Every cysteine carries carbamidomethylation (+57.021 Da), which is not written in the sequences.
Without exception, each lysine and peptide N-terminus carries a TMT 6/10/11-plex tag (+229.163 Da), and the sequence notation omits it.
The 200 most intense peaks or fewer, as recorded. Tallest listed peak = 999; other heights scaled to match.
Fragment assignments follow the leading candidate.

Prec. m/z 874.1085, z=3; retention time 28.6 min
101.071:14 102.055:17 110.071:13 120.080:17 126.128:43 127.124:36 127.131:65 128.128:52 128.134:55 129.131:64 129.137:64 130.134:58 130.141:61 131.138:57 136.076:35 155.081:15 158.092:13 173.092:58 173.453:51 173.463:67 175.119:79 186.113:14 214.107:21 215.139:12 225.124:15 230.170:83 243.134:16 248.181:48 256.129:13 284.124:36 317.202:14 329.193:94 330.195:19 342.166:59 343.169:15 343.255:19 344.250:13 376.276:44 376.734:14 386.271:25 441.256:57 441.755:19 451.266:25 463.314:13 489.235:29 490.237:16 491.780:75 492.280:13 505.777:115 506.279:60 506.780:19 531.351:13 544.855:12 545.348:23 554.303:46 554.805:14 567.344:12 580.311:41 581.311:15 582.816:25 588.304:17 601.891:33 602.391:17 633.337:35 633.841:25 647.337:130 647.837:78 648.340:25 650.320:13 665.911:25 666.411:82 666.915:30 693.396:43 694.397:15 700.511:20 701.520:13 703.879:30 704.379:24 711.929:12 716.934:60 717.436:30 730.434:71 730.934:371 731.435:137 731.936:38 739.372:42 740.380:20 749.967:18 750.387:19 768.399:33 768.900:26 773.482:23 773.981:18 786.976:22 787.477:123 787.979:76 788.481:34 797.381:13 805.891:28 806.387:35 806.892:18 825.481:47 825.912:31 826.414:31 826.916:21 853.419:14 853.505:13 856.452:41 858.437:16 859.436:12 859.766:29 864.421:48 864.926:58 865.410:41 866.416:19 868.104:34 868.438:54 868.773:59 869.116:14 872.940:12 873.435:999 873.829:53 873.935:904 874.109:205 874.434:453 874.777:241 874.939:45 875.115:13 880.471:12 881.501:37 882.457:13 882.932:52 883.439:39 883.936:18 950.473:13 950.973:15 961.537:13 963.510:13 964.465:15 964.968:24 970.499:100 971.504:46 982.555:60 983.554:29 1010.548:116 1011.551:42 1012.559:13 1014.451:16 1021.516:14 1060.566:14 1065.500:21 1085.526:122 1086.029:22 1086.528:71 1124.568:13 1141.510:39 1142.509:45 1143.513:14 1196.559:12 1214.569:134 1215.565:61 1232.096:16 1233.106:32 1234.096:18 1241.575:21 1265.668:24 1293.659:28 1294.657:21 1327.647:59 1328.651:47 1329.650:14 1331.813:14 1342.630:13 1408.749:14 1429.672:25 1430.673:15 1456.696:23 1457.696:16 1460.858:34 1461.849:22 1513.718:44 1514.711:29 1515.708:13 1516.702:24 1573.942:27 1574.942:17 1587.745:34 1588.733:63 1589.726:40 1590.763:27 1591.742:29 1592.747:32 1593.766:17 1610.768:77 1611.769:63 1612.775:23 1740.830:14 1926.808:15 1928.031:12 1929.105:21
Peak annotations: 175.119 -> y1, 451.266 -> y3, 580.311 -> y4, 693.396 -> y5, 856.452 -> y6, 970.499 -> y7, 1085.526 -> y8, 1214.569 -> y9, 1327.647 -> y10, 1456.696 -> y11, 1513.718 -> y12, 1610.768 -> y13, 805.891 -> y13^2, 386.271 -> b1, 376.734 -> b5^2, 881.501 -> b6, 441.256 -> b6^2, 1010.548 -> b7, 505.777 -> b7^2, 554.303 -> b8^2, 582.816 -> b9^2, 1293.659 -> b10, 647.337 -> b10^2, 703.879 -> b11^2, 768.399 -> b12^2, 825.912 -> b13^2, 882.932 -> b14^2, 964.465 -> b15^2, 158.092 -> y1-17, 1196.559 -> y9-18, 1592.747 -> y13-18, 797.381 -> y13-17^2, 567.344 -> b3-17, 853.505 -> a6, 982.555 -> a7, 1265.668 -> a10, 868.104 -> prec-18^3, 874.109 -> prec^3, 284.124 -> int. EPG, 102.055 -> imm(E), 136.076 -> imm(Y), 230.170 -> whole tag, 126.128 -> reporter ion, 127.124 -> reporter ion, 127.131 -> reporter ion, 128.128 -> reporter ion, 128.134 -> reporter ion, 129.131 -> reporter ion, 129.137 -> reporter ion, 130.134 -> reporter ion, 130.141 -> reporter ion, 131.138 -> reporter ion, 441.755 -> b6^2 isotope, 506.279 -> b7^2 isotope, 506.780 -> b7^2 2nd isotope, 554.805 -> b8^2 isotope, 581.311 -> y4 isotope, 647.837 -> b10^2 isotope, 648.340 -> b10^2 2nd isotope, 694.397 -> y5 isotope, 704.379 -> b11^2 isotope, 768.900 -> b12^2 isotope, 806.387 -> y13^2 isotope, 806.892 -> y13^2 2nd isotope, 826.414 -> b13^2 isotope, 826.916 -> b13^2 2nd isotope, 868.438 -> prec-18^3 isotope, 868.773 -> prec-18^3 2nd isotope, 869.116 -> prec-18^3 3rd isotope, 883.439 -> b14^2 isotope, 883.936 -> b14^2 2nd isotope, 964.968 -> b15^2 isotope, 971.504 -> y7 isotope, 983.554 -> a7 isotope, 1011.551 -> b7 isotope, 1012.559 -> b7 2nd isotope, 1086.528 -> y8 isotope, 1215.565 -> y9 isotope, 1294.657 -> b10 isotope, 1328.651 -> y10 isotope, 1329.650 -> y10 2nd isotope, 1457.696 -> y11 isotope, 1514.711 -> y12 isotope, 1515.708 -> y12 2nd isotope, 1516.702 -> y12 3rd isotope, 1611.769 -> y13 isotope, 1612.775 -> y13 2nd isotope
Best candidate: RPTPAEEPGELEDNYLEYLR
Match confidence: 0.99
Modifications: only the fixed ones | Chemical formula: C113[13C]4H179N28[15N]O39 | Calculated monoisotopic mass: 2619.3020 Da | Intensity explained: 39% | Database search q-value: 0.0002 | Protein: FHF complex subunit HOOK-interacting protein 1B (FHIP1B, Q8N612) | Residues: 537-556 | Measured neutral mass: 2619.304 Da | Residues whose order the peaks leave open: P2-A5, Y18-L19

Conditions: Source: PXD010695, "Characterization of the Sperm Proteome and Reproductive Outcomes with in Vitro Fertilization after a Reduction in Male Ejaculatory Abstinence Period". Material from Homo sapiens was analysed. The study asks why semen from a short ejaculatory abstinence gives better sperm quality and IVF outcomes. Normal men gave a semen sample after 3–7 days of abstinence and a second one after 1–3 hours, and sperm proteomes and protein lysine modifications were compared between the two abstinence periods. The sample: material: sperm from semen; clinical group: normal. Peptides were produced with trypsin as the protease. Mass spectrometer: Orbitrap Fusion. Fragmentation method: HCD.